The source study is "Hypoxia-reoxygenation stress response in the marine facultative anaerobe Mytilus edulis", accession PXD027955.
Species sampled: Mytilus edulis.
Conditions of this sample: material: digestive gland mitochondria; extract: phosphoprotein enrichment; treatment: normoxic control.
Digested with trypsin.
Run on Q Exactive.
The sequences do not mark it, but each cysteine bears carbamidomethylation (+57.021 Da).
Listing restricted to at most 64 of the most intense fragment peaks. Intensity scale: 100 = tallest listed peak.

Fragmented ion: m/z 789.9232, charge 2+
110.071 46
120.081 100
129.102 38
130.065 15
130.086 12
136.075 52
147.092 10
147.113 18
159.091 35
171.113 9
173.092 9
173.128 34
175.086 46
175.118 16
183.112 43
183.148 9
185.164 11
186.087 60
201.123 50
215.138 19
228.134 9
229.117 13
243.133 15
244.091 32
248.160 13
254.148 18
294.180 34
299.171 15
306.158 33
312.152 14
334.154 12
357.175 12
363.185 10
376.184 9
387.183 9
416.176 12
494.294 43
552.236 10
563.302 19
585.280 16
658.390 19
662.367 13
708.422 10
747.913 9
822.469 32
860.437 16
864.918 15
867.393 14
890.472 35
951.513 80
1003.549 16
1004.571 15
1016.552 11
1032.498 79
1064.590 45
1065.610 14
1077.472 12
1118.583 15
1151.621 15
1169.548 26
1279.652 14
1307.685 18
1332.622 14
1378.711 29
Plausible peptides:
#1 VTADQLENTLSLFK [99%]
Modifications: none
Protein's organism: Mytilus edulis
Measured neutral mass: 1577.832 Da
Fragment matches: 147.113 [y(1)], 294.180 [y(2)], 494.294 [y(4)], 708.422 [y(6)], 822.469 [y(7)], 951.513 [y(8)], 1064.590 [y(9)], 1307.685 [y(11)], 1378.711 [y(12)], 201.123 [b(2)], 387.183 [b(4)], 129.102 [y(1)-H2O], 130.086 [y(1)-NH3], 183.112 [b(2)-H2O], 254.148 [b(3)-H2O], 173.128 [a(2)], 357.175 [int DQL], 416.176 [int TADQ], 120.081 [immonium F]